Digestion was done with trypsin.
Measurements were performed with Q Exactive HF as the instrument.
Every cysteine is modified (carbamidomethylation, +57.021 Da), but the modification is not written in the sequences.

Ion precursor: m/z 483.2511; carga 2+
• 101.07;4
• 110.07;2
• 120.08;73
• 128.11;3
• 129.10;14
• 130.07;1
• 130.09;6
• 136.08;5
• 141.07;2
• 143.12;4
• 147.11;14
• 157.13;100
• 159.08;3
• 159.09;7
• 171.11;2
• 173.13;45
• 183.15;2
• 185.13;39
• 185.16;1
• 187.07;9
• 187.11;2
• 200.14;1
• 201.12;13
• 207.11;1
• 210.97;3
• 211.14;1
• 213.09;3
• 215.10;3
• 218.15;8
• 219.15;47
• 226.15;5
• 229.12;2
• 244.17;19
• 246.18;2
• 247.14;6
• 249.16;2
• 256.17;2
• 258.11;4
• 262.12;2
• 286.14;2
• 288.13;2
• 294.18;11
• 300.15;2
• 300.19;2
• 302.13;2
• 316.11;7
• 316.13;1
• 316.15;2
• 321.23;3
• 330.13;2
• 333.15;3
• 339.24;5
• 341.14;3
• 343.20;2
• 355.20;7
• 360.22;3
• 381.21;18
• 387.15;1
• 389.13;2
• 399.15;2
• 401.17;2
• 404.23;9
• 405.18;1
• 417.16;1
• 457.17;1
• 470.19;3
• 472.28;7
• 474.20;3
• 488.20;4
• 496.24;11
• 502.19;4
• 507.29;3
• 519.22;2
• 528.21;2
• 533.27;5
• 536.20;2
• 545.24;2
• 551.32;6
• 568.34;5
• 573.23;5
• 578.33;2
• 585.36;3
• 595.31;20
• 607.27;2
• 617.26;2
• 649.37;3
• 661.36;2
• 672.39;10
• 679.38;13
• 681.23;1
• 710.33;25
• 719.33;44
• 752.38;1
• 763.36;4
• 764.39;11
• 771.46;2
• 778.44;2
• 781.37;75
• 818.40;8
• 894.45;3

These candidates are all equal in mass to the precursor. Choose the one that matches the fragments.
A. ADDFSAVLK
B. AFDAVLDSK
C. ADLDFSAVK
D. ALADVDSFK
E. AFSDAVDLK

D.

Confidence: high, 99%
Fragment ions:
* 120.08 = imm. F
* 129.10 = y1-H2O
* 130.09 = y1-NH3
* 147.11 = y1
* 157.13 = a2
* 159.08 = int(AD-CO)
* 185.13 = b2
* 187.07 = int(AD)
* 187.11 = int(DV-CO)
* 215.10 = int(DV)
* 256.17 = b3
* 286.14 = int(ADV)
* 294.18 = y2
* 300.15 = int(LAD)
* 302.13 = int(VDS)
* 330.13 = int(DVD)
* 381.21 = y3
* 401.17 = int(ADVD)
* 417.16 = int(DVDS)
* 496.24 = y4
* 595.31 = y5
* 710.33 = y6
* 763.36 = y7-H2O
* 781.37 = y7
* 894.45 = y8
Another precursor seems to contribute: KPLPDQVSIVEPK (3+), giving b2 226.15, y2 244.17, b3 339.24, y4 472.28, b5 551.32, y5 585.36, y6 672.39, b6 679.38, y7 771.46, b7 778.44